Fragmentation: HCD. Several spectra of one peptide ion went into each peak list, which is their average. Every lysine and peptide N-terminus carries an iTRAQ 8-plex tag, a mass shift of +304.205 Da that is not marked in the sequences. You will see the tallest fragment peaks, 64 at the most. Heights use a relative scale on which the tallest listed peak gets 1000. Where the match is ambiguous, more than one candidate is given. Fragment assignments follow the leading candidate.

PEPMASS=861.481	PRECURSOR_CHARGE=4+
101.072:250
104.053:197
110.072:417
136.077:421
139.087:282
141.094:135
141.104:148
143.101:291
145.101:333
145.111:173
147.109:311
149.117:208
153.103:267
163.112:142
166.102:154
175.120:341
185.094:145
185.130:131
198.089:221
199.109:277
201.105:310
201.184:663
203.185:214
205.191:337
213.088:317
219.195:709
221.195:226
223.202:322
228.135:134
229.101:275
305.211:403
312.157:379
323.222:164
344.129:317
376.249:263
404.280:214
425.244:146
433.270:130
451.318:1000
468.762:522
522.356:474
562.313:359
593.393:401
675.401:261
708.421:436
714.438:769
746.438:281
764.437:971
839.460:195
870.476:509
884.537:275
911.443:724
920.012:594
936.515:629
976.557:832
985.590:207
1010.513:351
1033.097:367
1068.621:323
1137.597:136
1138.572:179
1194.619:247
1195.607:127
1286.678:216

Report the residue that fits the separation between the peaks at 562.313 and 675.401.
Observed 113.088, residue mass 113.084, matched to leucine or isoleucine (L/I).

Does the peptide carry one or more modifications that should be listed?
Modified: yes (deamidation on N6).

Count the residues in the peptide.
26 residues long.

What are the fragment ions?
y1 at 451.318; y2 at 522.356; y3 at 593.393; y4 at 708.421; y5 at 839.460; y6 at 936.515; y6++ at 468.762; y9 at 1137.597; y10 at 1194.619; b2 at 433.270; b3 at 562.313; b4 at 675.401; b5 at 746.438; b9++ at 764.437; b11++ at 870.476; b12++ at 920.012; b13++ at 976.557; b14++ at 1033.097; b15++ at 1068.621; int SP at 185.094; int LA at 185.130; int PM-CO at 201.105; int PD at 213.088; int LGG at 228.135; int PM at 229.101; int PDV at 312.157; int PMD at 344.129; int PDVI at 425.244; immonium M at 104.053; intact tag at 305.211; y10 13C at 1195.607

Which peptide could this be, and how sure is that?
GAELAN(deam)SFKPDVIIALGGGSPMDAAK (confidence 99%)

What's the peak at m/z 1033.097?
The peak at m/z 1033.097 is b14++: the first 14 residues (GAELANSFKPDVII), charge 2+.

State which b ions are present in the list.
b2, b3, b4, b5, b9, b11, b12, b13, b14 and b15.

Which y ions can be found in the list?
y1, y2, y3, y4, y5, y6, y9 and y10.

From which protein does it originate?
Bifunctional aldehyde-alcohol dehydrogenase AdhE (adhE, P0A9Q7), residues 528 to 553.